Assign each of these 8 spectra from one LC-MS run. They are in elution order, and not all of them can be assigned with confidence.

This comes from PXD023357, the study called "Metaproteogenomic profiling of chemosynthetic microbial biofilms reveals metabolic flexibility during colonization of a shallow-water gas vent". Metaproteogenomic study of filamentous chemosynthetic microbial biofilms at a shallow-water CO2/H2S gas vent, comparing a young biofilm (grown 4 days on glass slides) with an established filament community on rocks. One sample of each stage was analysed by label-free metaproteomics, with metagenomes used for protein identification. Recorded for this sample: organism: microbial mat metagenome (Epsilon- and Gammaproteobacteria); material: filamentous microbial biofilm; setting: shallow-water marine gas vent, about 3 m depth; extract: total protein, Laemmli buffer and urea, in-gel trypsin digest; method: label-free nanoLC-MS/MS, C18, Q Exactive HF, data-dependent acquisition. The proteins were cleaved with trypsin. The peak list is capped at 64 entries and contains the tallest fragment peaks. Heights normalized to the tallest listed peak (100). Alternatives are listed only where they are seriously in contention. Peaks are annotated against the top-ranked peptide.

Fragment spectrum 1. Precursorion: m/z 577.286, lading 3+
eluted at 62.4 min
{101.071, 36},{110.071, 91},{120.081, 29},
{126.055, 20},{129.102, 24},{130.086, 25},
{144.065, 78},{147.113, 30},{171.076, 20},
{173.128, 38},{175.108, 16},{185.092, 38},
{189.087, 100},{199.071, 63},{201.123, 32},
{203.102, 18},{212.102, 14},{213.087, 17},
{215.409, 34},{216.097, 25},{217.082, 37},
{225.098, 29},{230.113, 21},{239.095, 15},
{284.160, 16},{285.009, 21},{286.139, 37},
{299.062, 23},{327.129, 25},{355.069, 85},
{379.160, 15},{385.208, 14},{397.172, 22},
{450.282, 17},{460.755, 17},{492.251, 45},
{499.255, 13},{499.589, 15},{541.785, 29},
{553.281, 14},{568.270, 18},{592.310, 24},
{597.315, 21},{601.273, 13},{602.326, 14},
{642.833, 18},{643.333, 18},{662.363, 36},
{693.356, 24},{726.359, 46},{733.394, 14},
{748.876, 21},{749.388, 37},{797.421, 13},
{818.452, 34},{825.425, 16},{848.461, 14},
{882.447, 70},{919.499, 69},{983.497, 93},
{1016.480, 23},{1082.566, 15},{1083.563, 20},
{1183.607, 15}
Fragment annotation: {"101.071": "imm Q", "120.081": "imm F", "129.102": "y1-H2O", "130.086": "y1-NH3", "147.113": "y1", "286.139": "GVE internal", "450.282": "y3", "492.251": "y8(2+)", "541.785": "y9(2+)", "592.310": "y10(2+)", "597.315": "y4", "642.833": "y11(2+)", "643.333": "y11(2+) 13C", "662.363": "y5-CH4SO", "726.359": "y5", "818.452": "y7-CH4SO", "825.425": "y6", "882.447": "y7", "919.499": "y8-CH4SO", "983.497": "y8", "1082.566": "y9", "1083.563": "y9 13C", "1183.607": "y10"}
Interpretation: DNQSTTVTGVEM[+15.9949]FRK via the M+1 peak
Match probability: 85%
Also possible: DN[+0.9840]QSTTVTGVEM[+15.9949]FRK [5%]

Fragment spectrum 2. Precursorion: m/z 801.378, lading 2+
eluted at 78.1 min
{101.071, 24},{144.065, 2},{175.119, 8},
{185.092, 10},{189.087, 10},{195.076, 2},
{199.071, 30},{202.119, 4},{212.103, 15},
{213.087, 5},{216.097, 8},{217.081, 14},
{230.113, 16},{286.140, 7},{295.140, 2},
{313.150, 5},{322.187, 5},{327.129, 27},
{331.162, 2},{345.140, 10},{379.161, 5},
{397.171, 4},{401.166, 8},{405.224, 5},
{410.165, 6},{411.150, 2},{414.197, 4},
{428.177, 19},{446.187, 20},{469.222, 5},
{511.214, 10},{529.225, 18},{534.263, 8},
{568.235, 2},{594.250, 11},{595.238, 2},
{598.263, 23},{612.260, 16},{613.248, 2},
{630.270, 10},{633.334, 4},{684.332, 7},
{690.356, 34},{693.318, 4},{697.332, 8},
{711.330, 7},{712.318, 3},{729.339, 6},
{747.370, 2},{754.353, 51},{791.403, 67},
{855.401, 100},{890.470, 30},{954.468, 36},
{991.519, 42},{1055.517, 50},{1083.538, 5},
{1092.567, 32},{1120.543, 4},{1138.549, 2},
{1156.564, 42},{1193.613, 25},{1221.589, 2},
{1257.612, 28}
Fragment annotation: {"101.071": "imm Q", "175.119": "y1", "286.140": "GVE internal", "322.187": "y2", "405.224": "y3-CH4SO", "469.222": "y3", "534.263": "y4-CH4SO", "598.263": "y4", "633.334": "y5-CH4SO", "690.356": "y6-CH4SO", "697.332": "y5", "754.353": "y6", "791.403": "y7-CH4SO", "855.401": "y7", "890.470": "y8-CH4SO", "954.468": "y8", "991.519": "y9-CH4SO", "1055.517": "y9", "1092.567": "y10-CH4SO", "1138.549": "y10-H2O", "1156.564": "y10"}
Interpretation: DNQSTTVTGVEM[+15.9949]FR via the M+1 peak
Match probability: 80%
Also possible: DN[+0.9840]QSTTVTGVEM[+15.9949]FR [10%]

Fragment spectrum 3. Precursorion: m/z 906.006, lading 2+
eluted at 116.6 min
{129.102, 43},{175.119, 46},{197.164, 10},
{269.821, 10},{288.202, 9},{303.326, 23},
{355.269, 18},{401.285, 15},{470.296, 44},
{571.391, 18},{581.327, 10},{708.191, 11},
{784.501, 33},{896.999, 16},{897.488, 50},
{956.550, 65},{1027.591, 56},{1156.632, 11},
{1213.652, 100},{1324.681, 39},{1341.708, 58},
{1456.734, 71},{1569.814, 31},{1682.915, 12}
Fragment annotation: {"175.119": "y1", "288.202": "y2", "355.269": "b3", "401.285": "y3", "470.296": "b4", "571.391": "y5", "581.327": "b5-NH3", "784.501": "y7", "896.999": "parent-H2O(2+)", "897.488": "parent-NH3(2+)", "956.550": "y9", "1027.591": "y10", "1156.632": "y11", "1213.652": "y12", "1324.681": "y13-NH3", "1341.708": "y13", "1456.734": "y14", "1569.814": "y15", "1682.915": "y16"}
Interpretation: KLLDQGEAGDNVGILLR
Match probability: 90%

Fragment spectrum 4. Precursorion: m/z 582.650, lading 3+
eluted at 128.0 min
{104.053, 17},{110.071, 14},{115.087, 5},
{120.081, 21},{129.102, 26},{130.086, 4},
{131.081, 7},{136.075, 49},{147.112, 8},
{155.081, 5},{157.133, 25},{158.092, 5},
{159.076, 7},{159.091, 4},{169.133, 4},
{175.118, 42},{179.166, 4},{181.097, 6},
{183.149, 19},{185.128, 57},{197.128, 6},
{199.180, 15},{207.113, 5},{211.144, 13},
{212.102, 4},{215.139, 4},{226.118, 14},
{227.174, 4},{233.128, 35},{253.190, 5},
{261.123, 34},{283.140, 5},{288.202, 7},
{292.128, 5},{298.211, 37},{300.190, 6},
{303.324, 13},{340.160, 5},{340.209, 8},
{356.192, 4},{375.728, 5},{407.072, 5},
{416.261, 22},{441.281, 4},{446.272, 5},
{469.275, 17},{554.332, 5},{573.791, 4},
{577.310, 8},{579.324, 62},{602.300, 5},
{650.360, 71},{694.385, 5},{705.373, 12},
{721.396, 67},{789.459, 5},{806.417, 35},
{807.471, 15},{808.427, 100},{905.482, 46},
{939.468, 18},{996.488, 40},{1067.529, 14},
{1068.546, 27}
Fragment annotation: -
Interpretation: not identified

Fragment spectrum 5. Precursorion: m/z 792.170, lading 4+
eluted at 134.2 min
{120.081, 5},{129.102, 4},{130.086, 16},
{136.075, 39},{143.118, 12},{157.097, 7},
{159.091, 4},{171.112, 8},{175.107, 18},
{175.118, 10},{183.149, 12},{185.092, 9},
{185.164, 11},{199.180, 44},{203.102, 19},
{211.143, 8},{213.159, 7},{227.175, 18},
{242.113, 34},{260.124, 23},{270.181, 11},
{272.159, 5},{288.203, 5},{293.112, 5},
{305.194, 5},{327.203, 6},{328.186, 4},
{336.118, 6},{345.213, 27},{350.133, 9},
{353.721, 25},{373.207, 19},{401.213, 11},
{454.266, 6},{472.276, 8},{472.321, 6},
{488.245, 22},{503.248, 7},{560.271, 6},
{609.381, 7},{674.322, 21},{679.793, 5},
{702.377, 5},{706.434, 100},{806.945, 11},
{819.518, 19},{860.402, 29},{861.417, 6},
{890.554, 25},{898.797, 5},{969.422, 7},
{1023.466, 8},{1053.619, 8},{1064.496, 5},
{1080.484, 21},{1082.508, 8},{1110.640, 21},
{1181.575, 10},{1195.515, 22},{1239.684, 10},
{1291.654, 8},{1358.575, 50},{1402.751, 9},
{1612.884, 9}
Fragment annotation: -
Interpretation: no confident match

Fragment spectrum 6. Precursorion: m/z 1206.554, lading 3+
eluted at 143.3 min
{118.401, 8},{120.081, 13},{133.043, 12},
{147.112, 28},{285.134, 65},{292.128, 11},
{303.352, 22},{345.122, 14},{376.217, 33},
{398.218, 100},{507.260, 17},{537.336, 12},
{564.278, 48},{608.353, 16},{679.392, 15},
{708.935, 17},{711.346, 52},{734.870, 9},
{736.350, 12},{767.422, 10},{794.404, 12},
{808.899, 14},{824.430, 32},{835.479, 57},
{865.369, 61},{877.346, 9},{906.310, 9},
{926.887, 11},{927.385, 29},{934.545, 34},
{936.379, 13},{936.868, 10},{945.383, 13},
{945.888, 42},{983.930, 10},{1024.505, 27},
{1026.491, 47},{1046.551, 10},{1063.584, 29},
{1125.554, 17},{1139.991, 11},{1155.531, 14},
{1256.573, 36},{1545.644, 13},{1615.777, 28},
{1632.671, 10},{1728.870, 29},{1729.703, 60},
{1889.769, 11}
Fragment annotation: -
Interpretation: unknown

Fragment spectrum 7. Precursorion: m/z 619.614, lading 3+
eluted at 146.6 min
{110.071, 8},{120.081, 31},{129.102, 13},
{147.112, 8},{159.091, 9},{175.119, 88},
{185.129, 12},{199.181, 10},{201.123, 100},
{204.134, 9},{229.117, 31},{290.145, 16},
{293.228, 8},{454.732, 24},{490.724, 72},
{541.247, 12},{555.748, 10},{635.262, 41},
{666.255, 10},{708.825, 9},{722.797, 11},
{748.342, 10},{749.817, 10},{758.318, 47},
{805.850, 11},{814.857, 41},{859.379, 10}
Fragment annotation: {"175.119": "y1", "185.129": "IA internal", "201.123": "a2", "229.117": "b2", "290.145": "y2", "635.262": "y5", "666.255": "y11(2+)", "722.797": "y12(2+)", "748.342": "y6", "758.318": "y13(2+)", "805.850": "y14-H2O(2+)", "814.857": "y14(2+)", "859.379": "y7-H2O"}
Interpretation: DIIAILGMDELSEEDR with a calcium ion in place of two protons (+37.947 Da) (unlocalised)
Match probability: 90%

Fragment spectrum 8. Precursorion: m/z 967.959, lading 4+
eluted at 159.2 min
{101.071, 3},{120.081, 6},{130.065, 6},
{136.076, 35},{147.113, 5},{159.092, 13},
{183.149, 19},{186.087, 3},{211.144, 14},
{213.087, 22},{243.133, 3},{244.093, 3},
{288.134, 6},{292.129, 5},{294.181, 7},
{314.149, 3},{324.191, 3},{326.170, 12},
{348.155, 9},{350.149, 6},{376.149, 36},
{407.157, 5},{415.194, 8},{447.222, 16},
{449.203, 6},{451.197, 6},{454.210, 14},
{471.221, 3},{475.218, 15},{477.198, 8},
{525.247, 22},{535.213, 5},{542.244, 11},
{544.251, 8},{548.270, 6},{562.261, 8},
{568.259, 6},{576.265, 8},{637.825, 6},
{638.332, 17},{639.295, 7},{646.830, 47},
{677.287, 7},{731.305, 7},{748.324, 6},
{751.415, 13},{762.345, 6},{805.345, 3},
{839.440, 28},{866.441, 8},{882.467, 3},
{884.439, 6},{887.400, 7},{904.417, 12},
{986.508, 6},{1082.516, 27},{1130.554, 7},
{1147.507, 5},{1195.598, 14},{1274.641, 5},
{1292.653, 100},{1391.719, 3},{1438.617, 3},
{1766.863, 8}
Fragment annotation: {"101.071": "imm Q", "120.081": "imm F", "136.076": "imm Y", "147.113": "y1", "159.092": "imm W", "183.149": "PL-CO internal", "211.144": "PL internal", "213.087": "PD internal", "244.093": "QD internal", "292.129": "QY internal", "294.181": "y2", "326.170": "PLD internal", "350.149": "YW internal", "376.149": "PDY internal", "407.157": "QYN[+0.9840] internal", "451.197": "TYW internal", "454.210": "y3", "475.218": "PDYV internal", "525.247": "y4", "542.244": "PLDTD internal", "637.825": "y11-H2O(2+)", "638.332": "y5", "646.830": "y11(2+)", "751.415": "y6", "866.441": "y7", "1082.516": "y9", "1195.598": "y10", "1274.641": "y11-H2O", "1292.653": "y11", "1391.719": "y12", "1766.863": "y15"}
Interpretation: AKQYN[+0.9840]AGVQDYRQTYWQPDYVPLDTDLLAC[+57.0215]FK via the M+1 peak
Match probability: 35%
Also possible: AKQ[+0.9840]YNAGVQDYRQTYWQPDYVPLDTDLLAC[+57.0215]FK via the M+1 peak [15%]; AKQYNAGVQDYRQTYWQ[+0.9840]PDYVPLDTDLLAC[+57.0215]FK via the M+1 peak [15%]; AKQYNAGVQ[+0.9840]DYRQTYWQPDYVPLDTDLLAC[+57.0215]FK via the M+1 peak [10%]; anything else [25%]